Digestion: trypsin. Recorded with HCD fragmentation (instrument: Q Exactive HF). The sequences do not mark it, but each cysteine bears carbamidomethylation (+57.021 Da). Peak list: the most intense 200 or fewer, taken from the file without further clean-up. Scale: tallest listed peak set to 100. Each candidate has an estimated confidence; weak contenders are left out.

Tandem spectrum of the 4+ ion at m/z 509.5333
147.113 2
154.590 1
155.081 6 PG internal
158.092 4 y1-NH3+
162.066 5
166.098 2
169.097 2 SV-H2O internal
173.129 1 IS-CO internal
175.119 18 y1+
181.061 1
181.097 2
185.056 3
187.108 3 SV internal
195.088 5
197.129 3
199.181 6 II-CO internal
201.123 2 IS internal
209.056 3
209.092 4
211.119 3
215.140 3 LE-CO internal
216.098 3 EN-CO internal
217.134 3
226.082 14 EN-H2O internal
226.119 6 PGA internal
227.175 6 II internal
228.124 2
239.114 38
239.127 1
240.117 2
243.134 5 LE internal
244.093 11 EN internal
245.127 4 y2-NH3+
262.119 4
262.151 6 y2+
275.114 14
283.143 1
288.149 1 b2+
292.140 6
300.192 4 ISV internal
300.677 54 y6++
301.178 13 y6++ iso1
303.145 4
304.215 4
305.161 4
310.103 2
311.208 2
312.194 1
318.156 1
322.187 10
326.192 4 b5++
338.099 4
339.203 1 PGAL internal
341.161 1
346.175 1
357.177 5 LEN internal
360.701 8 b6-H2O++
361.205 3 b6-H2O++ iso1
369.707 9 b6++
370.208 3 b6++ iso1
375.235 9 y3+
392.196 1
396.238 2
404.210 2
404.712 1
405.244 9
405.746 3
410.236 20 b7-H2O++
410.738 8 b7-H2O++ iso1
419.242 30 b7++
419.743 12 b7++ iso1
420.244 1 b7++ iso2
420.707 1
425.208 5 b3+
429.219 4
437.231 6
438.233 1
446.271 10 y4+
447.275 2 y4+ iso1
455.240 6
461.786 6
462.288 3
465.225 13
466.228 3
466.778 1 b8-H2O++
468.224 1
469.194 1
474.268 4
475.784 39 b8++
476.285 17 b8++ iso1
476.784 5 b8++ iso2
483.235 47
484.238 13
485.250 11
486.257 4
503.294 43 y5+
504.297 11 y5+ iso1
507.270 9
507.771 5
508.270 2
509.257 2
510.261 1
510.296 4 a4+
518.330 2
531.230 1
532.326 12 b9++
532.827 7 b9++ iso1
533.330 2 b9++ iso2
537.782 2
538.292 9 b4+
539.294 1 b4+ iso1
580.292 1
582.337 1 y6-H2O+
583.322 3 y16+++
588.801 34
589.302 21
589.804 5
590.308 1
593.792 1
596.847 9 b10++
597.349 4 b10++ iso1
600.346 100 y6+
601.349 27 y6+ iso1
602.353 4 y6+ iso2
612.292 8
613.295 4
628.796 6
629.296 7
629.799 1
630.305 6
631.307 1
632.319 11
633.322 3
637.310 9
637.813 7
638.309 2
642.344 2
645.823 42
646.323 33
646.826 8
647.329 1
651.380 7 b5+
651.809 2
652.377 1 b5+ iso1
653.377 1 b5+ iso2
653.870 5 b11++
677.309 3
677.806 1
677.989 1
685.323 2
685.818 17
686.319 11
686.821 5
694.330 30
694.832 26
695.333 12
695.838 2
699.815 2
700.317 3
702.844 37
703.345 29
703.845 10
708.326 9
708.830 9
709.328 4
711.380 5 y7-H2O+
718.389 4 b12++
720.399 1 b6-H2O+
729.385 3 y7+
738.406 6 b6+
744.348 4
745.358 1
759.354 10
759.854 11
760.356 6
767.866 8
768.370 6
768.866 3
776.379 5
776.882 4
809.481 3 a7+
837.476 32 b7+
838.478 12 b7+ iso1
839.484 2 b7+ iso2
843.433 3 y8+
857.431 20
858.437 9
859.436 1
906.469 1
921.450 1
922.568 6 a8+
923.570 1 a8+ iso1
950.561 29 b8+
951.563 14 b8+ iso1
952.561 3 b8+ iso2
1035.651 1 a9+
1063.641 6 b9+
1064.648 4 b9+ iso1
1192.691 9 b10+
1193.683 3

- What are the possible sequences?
  MRHIISVLLENEPGALSR, probability 0.99
Likely also present: HTPFFNNYRPQFYFR, charge 4, m/z 509.25; its peaks: b2+ (239.11), y2+ (322.19), b4+ (483.24), y3+ (485.25), b5+ (630.31), y4+ (632.32), b6+ (744.35), y6+ (857.43)